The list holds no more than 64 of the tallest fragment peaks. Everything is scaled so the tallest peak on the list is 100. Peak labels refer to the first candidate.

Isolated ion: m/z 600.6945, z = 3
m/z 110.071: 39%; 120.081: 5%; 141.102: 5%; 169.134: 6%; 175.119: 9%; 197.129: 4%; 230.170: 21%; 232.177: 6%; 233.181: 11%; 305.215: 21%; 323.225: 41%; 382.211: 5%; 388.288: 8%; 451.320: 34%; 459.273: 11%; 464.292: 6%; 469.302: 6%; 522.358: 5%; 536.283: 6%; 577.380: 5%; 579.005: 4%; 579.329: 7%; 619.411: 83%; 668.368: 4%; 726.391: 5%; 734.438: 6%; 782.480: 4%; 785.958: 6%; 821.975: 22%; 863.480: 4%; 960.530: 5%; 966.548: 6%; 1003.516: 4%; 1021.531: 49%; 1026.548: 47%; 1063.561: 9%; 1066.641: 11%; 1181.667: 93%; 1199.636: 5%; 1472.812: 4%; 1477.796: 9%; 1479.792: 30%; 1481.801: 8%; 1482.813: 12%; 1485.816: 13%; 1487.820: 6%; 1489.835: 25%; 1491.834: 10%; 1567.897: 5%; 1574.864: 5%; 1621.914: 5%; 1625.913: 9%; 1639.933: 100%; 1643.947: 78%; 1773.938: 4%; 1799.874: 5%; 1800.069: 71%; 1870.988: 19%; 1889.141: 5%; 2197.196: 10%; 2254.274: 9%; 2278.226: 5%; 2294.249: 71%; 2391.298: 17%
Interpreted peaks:
451.320 → y1
522.358 → y2
619.411 → y3
734.438 → y4
863.480 → y5
1063.561 → y7
469.302 → b3 2+
1066.641 → b4
1181.667 → b5
1800.069 → prec
305.215 → intact tag
Sequence: (tmtpro)-K(tmtpro)AEEDPAK(tmtpro)
Assignment confidence: high
Theoretical neutral mass: 1799.0610 Da | Share of listed intensity explained: 29% | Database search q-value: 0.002 | Precursor neutral mass: 1799.062 Da | Order not fixed by the main ion series: A2-E3

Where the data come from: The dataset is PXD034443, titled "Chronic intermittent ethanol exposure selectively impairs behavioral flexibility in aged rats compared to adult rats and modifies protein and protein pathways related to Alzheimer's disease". The sample under study is from Rattus norvegicus. Recorded for this sample: material: hippocampus; time: young adult (8 weeks old at start); tmt mix: ethanol gavage and water gavage rats; fraction: 1. Cleaved with trypsin. These spectra were measured on Q Exactive HF.